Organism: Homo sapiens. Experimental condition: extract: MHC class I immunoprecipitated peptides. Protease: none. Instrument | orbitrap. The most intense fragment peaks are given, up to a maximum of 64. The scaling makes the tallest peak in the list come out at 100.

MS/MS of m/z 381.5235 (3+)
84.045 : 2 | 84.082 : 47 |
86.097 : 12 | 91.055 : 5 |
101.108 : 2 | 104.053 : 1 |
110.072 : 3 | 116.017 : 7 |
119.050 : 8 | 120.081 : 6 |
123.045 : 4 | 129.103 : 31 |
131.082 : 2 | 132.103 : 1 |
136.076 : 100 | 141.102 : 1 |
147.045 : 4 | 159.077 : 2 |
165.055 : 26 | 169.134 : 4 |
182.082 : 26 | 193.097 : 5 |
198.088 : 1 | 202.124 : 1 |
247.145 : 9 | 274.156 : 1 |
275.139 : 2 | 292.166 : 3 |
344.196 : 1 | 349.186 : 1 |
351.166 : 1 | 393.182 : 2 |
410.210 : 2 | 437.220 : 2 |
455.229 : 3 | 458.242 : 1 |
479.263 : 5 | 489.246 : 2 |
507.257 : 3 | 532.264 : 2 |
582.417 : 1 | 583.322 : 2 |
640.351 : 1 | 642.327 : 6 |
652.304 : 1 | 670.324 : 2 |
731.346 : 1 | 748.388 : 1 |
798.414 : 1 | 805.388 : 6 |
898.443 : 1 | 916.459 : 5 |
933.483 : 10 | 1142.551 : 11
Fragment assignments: 182.08 is y1 +Y | 292.17 is b2 +KY | 455.23 is b3 +Y | 583.32 is b4 +K | 640.35 is b5 +G | 798.41 is b7 +TG | 670.32 is y6-H2O | 274.16 is b2-H2O | 275.14 is b2-NH3 | 437.22 is b3-H2O | 101.11 is a1 | 1142.55 is precursor | 344.20 is internal-KGTG | 349.19 is internal-YKG | 84.08 is Imm-K-NH3 | 136.08 is Imm-Y
Possible sequences:
* KYYKGTGYY [0.99]
Modified residues: none | Mass error: +3.7 ppm | Explained intensity: 53% | Protein's organism: Homo sapiens | Residues the ladder does not order: K1-Y2, T6-G7